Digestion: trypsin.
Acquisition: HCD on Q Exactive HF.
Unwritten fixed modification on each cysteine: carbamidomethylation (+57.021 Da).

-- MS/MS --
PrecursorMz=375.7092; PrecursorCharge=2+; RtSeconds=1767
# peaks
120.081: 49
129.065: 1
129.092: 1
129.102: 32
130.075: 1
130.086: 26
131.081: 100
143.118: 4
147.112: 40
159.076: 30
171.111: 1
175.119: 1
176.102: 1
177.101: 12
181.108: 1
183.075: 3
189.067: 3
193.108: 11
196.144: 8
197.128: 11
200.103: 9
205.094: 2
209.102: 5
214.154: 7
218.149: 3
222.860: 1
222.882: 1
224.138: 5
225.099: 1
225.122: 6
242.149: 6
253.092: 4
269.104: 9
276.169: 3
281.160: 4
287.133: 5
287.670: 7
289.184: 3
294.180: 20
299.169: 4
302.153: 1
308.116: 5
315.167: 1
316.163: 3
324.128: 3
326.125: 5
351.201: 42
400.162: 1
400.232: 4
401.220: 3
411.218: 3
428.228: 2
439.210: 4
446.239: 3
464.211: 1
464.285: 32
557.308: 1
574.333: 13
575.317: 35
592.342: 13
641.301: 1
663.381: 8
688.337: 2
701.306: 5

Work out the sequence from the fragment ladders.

For the precursor at m/z 375.7092 in charge state 2+, the neutral mass is 749.404 Da.

From the C-terminus, the y series, with water plus one proton (19.018) as its origin:
y1 147.112: +128.094 = K
y2 294.180: +147.068 = F
y3 351.201: +57.021 = G
y4 464.285: +113.084 = L/I
y5 592.342: +128.057 = Q
y6 663.381: +71.039 = A
Remainder from the last y ion to MH+: 87.03 = S

b series, N-terminal end first, starting from the mass of a proton (1.007):
b2 159.076: +158.069 = a gap, perhaps A + S, or G + T
b3 287.133: +128.057 = Q

Result: SAQLGFK, 749.407 Da (calculated). Note that the steps do not separate L from I.

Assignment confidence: 0.99
Ion assignments: 131.08 -> a2, 120.08 -> F immonium, 351.20 -> y3, 147.11 -> y1, 575.32 -> y5-NH3, 464.29 -> y4, 129.10 -> y1-H2O, 159.08 -> b2, 130.09 -> y1-NH3, 294.18 -> y2, 592.34 -> y5, 177.10 -> internal GF-CO, 200.10 -> internal AQ, 663.38 -> y6, 214.15 -> internal QL-CO, 242.15 -> internal QL, 287.13 -> b3, 299.17 -> internal QLG, 143.12 -> internal LG-CO, 446.24 -> internal QLGF, 276.17 -> y2-H2O, 205.09 -> internal GF, 171.11 -> internal LG
Likely also present: HMGLFDHAAK/3 at m/z 376.19, with 218.15 -> y2, 269.10 -> b2, 289.18 -> y3, 326.13 -> b3, 439.21 -> b4, 688.34 -> y6, 701.31 -> b6